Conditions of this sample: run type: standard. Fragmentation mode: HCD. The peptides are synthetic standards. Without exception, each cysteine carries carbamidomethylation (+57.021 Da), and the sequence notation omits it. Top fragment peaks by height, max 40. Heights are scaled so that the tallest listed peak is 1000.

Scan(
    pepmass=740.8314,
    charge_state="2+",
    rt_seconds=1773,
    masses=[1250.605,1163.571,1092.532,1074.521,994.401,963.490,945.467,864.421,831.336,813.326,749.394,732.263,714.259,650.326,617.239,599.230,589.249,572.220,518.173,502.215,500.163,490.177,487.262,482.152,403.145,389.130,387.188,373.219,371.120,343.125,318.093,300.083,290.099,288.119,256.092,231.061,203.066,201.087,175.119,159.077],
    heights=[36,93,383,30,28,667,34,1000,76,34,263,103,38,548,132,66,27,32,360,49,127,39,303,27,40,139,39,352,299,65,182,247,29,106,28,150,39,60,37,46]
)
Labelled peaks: y7 = 864.421 | y8 = 963.490 | y5 = 650.326 | y9 = 1092.532 | b5 = 518.173 | y3 = 373.219 | y4 = 487.262 | b4-H2O = 371.120 | y6 = 749.394 | b3-H2O = 300.083 | b3 = 318.093 | b2 = 231.061 | b4 = 389.130 | b6 = 617.239 | b5-H2O = 500.163 | SAE internal = 288.119 | b7 = 732.263 | y10 = 1163.571 | b8 = 831.336 | b6-H2O = 599.230 | AE internal = 201.087 | SA internal = 159.077 | DSAE internal = 403.145 | a5 = 490.177 | SAEV internal = 387.188 | a2 = 203.066 | b7-H2O = 714.259 | y1 = 175.119 | y11 = 1250.605 | b8-H2O = 813.326 | y9-H2O = 1074.521 | a3 = 290.099 | b9 = 994.401 | a6 = 589.249
Best hit: DDSAEVDVYNPTR [99%]
Molecular formula: C61H93N17O26; Matched intensity: 96%; Bond coverage: 10 of 12